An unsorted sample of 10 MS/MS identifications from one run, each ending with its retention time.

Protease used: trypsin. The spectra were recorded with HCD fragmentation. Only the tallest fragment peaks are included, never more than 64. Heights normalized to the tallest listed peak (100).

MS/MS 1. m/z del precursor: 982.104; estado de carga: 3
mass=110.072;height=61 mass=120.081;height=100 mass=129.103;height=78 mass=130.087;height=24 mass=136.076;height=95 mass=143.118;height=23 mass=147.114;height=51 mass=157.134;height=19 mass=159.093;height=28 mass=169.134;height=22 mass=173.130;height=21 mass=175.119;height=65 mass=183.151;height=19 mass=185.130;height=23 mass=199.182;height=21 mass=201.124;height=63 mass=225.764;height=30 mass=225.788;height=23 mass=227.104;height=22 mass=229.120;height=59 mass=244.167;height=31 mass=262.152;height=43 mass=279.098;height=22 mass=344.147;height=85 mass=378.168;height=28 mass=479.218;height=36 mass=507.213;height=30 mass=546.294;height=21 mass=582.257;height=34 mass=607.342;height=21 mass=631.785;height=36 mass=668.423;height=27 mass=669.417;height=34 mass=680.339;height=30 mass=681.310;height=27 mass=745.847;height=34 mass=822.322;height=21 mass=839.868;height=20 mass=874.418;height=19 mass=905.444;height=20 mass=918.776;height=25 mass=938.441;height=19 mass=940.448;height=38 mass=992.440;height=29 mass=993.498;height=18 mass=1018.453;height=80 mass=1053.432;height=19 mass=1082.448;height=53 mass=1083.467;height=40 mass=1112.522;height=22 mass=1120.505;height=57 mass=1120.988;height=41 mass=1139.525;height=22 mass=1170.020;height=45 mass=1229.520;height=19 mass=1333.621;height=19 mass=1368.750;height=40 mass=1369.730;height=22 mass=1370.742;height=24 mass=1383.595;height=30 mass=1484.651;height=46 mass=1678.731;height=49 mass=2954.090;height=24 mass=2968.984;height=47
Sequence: VEDYVVGFDELGHTDEFSTEELEER [99%]
Peak labels: y1 (175.119), y4 (546.294), y7 (905.444), y8 (992.440), y9 (1139.525), y11 (1383.595), y12 (1484.651), y14 (1678.731), y14^2 (839.868), y17^2 (1018.453), y19^2 (1120.505), y20^2 (1170.020), b2 (229.120), b3 (344.147), b4 (507.213), y18-17^2 (1083.467), a2 (201.124), a4 (479.218), DY internal (279.098), DYV internal (378.168), Imm-H (110.072), Imm-F (120.081), Imm-Y (136.076)
tR = 57.3 min

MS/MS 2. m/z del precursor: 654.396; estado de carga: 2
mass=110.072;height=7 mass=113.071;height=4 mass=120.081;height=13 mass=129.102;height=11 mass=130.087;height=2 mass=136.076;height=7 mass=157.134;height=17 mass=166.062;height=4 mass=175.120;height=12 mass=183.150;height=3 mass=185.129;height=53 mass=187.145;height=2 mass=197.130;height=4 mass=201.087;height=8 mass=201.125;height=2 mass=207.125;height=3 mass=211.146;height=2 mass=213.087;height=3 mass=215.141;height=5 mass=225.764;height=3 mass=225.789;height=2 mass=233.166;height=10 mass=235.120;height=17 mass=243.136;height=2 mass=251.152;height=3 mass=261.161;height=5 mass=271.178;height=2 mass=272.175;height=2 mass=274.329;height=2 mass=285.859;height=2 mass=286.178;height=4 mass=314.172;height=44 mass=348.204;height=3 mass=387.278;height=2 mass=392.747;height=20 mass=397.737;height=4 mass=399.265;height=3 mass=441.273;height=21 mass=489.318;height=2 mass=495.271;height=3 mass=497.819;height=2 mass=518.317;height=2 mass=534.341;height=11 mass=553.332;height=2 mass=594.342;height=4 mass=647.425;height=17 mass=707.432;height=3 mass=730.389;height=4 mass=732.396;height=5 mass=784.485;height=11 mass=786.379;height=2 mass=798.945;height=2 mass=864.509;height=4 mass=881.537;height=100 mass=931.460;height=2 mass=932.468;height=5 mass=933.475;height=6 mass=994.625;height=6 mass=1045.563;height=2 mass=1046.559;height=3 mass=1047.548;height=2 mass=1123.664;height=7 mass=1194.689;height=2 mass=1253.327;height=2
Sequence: LAEIPHLFVLR [99%]
Peak labels: y1 (175.120), y4 (534.341), y5 (647.425), y6 (784.485), y6^2 (392.747), y7 (881.537), y7^2 (441.273), y8 (994.625), y8^2 (497.819), y9 (1123.664), b2 (185.129), b3 (314.172), y2-17 (271.178), y7-17 (864.509), y9-18^2 (553.332), a2 (157.134), a3 (286.178), IP-28 internal (183.150), AE internal (201.087), PH-28 internal (207.125), IP internal (211.146), EI-28 internal (215.141), LF-28 internal (233.166), PH internal (235.120), EI internal (243.136), HL internal (251.152), LF internal (261.161), IPH internal (348.204), PHLF internal (495.271), PHLFV internal (594.342), Imm-H (110.072), Imm-F (120.081)
tR = 51.0 min

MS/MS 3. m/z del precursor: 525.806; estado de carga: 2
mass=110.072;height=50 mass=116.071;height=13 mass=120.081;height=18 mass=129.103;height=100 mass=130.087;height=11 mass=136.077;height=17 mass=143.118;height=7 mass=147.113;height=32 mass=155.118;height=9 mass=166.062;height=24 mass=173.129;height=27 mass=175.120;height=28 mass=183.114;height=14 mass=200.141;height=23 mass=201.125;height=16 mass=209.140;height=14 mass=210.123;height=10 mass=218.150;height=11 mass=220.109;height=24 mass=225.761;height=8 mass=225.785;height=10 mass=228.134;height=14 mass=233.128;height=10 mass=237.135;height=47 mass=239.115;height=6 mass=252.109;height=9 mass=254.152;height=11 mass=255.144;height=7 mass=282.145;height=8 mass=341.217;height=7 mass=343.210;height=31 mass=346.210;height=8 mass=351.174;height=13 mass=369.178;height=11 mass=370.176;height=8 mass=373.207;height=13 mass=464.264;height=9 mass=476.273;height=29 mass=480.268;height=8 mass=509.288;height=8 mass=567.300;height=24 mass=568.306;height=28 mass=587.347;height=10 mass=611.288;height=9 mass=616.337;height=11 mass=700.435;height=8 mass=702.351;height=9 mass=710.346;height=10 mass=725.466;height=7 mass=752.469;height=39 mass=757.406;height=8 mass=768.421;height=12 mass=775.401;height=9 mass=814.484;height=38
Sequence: VHNILQQAK [99%]
Peak labels: y1 (147.113), y2 (218.150), y3 (346.210), y5 (587.347), y6 (700.435), y7 (814.484), y8^2 (476.273), b2 (237.135), b3 (351.174), b4 (464.264), y1-18 (129.103), y1-17 (130.087), y2-18 (200.141), y2-17 (201.125), a2 (209.140), NIL internal (341.217), Imm-H (110.072)
tR = 20.6 min

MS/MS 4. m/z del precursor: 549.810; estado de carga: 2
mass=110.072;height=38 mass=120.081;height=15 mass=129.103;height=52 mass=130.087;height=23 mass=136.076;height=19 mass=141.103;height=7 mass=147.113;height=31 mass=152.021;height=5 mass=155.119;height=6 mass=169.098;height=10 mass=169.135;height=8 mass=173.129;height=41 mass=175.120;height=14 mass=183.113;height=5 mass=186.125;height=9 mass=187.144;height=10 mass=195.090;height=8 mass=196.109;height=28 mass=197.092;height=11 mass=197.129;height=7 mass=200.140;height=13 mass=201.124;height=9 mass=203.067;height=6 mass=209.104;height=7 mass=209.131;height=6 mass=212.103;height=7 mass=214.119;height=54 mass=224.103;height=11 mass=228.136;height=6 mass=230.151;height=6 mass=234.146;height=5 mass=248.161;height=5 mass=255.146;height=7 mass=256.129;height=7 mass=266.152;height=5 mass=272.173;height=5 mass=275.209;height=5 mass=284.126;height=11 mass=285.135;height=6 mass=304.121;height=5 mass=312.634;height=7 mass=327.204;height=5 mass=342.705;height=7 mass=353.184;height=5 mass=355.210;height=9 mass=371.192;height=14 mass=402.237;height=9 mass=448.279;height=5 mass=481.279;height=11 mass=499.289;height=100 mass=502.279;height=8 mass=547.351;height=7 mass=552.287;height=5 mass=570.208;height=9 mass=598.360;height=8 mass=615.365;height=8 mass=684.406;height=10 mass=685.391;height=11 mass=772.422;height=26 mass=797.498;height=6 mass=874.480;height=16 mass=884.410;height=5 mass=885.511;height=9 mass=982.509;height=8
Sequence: VNLSSVPPASK [99%]
Peak labels: y1 (147.113), y2 (234.146), y4 (402.237), y5 (499.289), y6 (598.360), y7 (685.391), y8 (772.422), y9 (885.511), b2 (214.119), b3 (327.204), y1-18 (129.103), y1-17 (130.087), y5-18 (481.279), b2-18 (196.109), b2-17 (197.092), a2 (186.125), PA-28 internal (141.103), PA internal (169.098), VP-28 internal (169.135), LS-28 internal (173.129), LS-18 internal (183.113), VP internal (197.129), NL-28 internal (200.140), LS internal (201.124), NL internal (228.136), PAS internal (256.129), PPA internal (266.152), PPAS internal (353.184), SSVP internal (371.192)
tR = 25.2 min

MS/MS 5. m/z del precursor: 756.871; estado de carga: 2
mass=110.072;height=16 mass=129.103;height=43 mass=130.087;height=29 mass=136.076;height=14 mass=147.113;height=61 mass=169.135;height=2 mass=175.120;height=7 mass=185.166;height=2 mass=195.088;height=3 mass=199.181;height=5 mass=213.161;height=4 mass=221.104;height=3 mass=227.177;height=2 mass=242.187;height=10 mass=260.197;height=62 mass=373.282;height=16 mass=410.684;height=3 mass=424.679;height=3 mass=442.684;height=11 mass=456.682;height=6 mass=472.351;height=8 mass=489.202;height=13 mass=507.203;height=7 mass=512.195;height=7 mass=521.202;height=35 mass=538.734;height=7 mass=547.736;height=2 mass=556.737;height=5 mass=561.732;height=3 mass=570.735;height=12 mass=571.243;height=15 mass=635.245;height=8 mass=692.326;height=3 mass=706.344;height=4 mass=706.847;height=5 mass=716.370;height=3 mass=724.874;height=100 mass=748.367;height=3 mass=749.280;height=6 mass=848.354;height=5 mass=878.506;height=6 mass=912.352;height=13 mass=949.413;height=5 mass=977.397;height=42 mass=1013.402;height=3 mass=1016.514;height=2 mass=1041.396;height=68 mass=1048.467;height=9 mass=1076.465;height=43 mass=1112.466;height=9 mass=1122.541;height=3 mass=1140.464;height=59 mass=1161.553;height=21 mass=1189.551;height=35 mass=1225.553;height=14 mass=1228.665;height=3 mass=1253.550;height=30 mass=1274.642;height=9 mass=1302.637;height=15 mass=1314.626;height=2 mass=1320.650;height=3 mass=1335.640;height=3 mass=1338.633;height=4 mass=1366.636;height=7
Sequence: SM[Oxidation]REDGGYEVILK [99%]
Peak labels: y1 (147.113), y2 (260.197), y3 (373.282), y4 (472.351), y8 (878.506), b5 (635.245), b8 (912.352), b8^2 (456.682), b9 (1041.396), b9^2 (521.202), b10 (1140.464), b10^2 (570.735), b11 (1253.550), b12 (1366.636), y1-18 (129.103), y1-17 (130.087), y2-18 (242.187), b8-64 (848.354), b9-64 (977.397), b9-18^2 (512.195), b10-64 (1076.465), b10-18^2 (561.732), b11-64 (1189.551), b12-64 (1302.637), a9 (1013.402), a10 (1112.466), a11 (1225.553), a12 (1338.633), p-64^2 (724.874), p-17^2 (748.367), VI-28 internal (185.166), IL-28 internal (199.181), VI internal (213.161), IL internal (227.177), Imm-Y (136.076)
tR = 28.0 min

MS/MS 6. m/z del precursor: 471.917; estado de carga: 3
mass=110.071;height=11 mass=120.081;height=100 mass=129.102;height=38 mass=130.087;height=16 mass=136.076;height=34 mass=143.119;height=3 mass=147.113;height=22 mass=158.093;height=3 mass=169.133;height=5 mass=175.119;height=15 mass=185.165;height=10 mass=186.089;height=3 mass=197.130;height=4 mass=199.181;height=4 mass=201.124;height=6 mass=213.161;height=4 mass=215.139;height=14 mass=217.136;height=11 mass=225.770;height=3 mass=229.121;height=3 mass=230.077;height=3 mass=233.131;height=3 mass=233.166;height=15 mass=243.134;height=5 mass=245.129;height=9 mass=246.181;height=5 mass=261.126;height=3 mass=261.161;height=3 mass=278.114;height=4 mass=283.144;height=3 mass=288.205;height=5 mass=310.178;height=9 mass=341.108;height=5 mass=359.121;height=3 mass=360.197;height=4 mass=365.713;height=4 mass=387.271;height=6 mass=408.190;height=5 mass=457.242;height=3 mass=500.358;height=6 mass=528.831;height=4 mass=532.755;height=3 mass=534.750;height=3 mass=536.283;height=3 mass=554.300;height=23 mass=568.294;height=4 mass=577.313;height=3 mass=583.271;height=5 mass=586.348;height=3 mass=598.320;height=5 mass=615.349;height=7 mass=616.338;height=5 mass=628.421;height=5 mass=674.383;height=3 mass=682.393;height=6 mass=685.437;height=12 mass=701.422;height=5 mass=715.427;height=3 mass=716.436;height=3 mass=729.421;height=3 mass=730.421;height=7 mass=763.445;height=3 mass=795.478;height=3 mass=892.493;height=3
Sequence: FLEDNLKPFYK [99%]
Peak labels: y1 (147.113), y2 (310.178), y3 (457.242), y4 (554.300), y5 (682.393), y6 (795.478), b2 (261.161), y1-18 (129.102), y1-17 (130.087), y7-17 (892.493), y9-18^2 (568.294), a2 (233.166), LE-28 internal (215.139), PF-28 internal (217.136), DN internal (230.077), LE internal (243.134), PF internal (245.129), EDN-18 internal (341.108), EDN internal (359.121), PFY internal (408.190), Imm-F (120.081), Imm-Y (136.076)
tR = 41.6 min

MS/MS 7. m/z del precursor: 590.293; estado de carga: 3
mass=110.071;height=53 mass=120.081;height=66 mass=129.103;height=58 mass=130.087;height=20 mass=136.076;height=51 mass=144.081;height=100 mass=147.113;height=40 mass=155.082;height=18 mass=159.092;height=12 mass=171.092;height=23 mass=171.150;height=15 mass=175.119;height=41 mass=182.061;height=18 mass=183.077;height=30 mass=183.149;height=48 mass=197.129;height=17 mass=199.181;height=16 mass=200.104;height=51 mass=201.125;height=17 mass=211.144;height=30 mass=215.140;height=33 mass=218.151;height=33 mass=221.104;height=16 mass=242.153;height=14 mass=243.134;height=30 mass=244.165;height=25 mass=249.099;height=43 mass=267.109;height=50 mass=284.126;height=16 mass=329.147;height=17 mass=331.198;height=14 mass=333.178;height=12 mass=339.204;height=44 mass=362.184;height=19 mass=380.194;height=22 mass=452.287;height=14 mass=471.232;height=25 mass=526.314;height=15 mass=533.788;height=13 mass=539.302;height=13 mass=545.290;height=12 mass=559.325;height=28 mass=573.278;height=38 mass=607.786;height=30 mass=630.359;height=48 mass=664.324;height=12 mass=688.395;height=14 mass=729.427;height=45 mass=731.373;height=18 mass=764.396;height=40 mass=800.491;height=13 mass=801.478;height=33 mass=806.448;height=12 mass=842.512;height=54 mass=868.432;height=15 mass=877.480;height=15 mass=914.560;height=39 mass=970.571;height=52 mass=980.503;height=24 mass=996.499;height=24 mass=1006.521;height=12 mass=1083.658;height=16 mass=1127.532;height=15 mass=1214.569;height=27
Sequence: AQELISMGAHWVDSPK [99%]
Peak labels: y1 (147.113), y2 (244.165), y3 (331.198), y5 (545.290), y6 (731.373), y7 (868.432), y9 (996.499), y10 (1127.532), y11 (1214.569), y11^2 (607.786), y12^2 (664.324), b2 (200.104), b3 (329.147), y1-18 (129.103), y1-17 (130.087), b2-17 (183.077), Imm-H (110.071), Imm-W (159.092)
Another precursor seems to contribute: EHLLELLDAK/2 at m/z 590.83, with y2 (218.151), b2 (267.109), y3 (333.178), b3 (380.194), y7 (801.478), y8 (914.560)
tR = 43.0 min

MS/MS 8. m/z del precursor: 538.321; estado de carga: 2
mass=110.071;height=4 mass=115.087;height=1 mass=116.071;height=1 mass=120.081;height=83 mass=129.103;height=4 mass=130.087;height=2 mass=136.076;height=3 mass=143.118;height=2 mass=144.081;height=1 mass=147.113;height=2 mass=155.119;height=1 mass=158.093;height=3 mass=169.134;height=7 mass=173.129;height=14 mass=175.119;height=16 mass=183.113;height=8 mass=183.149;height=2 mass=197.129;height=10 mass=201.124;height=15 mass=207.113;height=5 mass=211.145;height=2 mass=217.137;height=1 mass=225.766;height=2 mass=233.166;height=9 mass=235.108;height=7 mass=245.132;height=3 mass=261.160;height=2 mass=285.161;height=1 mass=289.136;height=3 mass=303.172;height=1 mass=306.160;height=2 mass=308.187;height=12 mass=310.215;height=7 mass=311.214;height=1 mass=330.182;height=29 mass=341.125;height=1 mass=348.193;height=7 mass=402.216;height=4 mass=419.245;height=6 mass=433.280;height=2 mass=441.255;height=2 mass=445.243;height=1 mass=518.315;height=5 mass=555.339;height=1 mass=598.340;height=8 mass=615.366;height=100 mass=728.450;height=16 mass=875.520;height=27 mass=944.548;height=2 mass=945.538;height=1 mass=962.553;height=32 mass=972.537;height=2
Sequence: ISFLPVLMR [99%]
Peak labels: y1 (175.119), y2 (306.160), y3 (419.245), y4 (518.315), y5 (615.366), y5^2 (308.187), y6 (728.450), y7 (875.520), y8 (962.553), b2 (201.124), b3 (348.193), y1-17 (158.093), y2-17 (289.136), y3-17 (402.216), y5-17 (598.340), y8-18 (944.548), b2-18 (183.113), b3-18 (330.182), a2 (173.129), PV-28 internal (169.134), LP-28 internal (183.149), PV internal (197.129), SF-28 internal (207.113), LP internal (211.145), LM-28 internal (217.137), FL-28 internal (233.166), SF internal (235.108), LM internal (245.132), FL internal (261.160), LPV internal (310.215), PVLM internal (441.255), SFLP internal (445.243), Imm-F (120.081)
tR = 60.2 min

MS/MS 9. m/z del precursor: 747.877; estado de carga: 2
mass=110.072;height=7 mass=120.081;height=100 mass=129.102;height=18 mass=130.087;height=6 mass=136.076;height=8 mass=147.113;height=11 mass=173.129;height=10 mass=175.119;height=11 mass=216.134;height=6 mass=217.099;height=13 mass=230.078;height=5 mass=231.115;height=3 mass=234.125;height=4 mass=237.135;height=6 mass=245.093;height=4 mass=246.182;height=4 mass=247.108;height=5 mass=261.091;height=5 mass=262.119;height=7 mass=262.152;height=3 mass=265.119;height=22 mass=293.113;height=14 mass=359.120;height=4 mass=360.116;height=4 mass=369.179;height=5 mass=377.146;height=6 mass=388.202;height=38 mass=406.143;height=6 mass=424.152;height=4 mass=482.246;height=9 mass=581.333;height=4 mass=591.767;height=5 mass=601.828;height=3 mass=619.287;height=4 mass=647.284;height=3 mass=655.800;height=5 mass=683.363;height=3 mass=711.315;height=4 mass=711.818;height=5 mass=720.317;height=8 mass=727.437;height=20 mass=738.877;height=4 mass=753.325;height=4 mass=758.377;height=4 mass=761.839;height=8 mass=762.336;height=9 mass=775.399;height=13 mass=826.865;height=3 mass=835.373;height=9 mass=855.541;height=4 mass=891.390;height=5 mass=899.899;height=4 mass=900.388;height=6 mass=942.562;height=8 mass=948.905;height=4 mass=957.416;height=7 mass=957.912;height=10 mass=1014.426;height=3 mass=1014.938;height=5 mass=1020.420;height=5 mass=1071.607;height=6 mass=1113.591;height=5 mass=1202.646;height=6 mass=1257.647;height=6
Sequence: EYMESKPAAELVK [99%]
Peak labels: y1 (147.113), y2 (246.182), y7 (727.437), y9 (942.562), y10 (1071.607), y11 (1202.646), y11^2 (601.828), y12^2 (683.363), b2 (293.113), b3 (424.152), y1-18 (129.102), y1-17 (130.087), b3-18 (406.143), a2 (265.119), p-18^2 (738.877), PAAE internal (369.179), PAAELV internal (581.333), Imm-Y (136.076)
tR = 26.4 min

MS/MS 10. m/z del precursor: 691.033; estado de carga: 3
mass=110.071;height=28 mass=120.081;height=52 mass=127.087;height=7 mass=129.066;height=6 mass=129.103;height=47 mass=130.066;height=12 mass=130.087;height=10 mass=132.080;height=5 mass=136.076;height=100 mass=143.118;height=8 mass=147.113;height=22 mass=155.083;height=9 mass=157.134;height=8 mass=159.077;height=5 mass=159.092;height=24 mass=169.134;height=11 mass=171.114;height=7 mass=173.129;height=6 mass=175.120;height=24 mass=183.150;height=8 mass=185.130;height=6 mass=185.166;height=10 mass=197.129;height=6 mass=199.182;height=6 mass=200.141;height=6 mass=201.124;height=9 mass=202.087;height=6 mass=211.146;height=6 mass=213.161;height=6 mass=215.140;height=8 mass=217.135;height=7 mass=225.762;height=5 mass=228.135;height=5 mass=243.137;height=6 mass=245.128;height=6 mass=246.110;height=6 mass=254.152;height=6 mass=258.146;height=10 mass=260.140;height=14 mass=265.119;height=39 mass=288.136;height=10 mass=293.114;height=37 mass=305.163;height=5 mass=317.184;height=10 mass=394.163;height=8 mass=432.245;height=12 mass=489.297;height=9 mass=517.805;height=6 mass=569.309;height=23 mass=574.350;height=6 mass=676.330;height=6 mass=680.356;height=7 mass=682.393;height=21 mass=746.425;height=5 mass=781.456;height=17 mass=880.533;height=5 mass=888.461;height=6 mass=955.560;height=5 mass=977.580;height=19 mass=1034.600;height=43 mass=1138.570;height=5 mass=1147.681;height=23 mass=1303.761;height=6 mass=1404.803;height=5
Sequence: YETWSTGVLGPVVLHGLDK [99%]
Peak labels: y1 (147.113), y4 (432.245), y5 (569.309), y6 (682.393), y7 (781.456), y8 (880.533), y9 (977.580), y9^2 (489.297), y10 (1034.600), y10^2 (517.805), y11 (1147.681), y11^2 (574.350), y13 (1303.761), y14 (1404.803), y15^2 (746.425), b2 (293.114), b3 (394.163), y1-18 (129.103), y1-17 (130.087), a2 (265.119), GP-28 internal (127.087), LG-28 internal (143.118), GP internal (155.083), TG internal (159.077), PV-28 internal (169.134), LG internal (171.114), VL-28 internal (185.166), PV internal (197.129), VL internal (213.161), STG internal (246.110), GPV internal (254.152), TGV internal (258.146), TW-28 internal (260.140), TW internal (288.136), Imm-H (110.071), Imm-Y (136.076), Imm-W (159.092)
tR = 55.9 min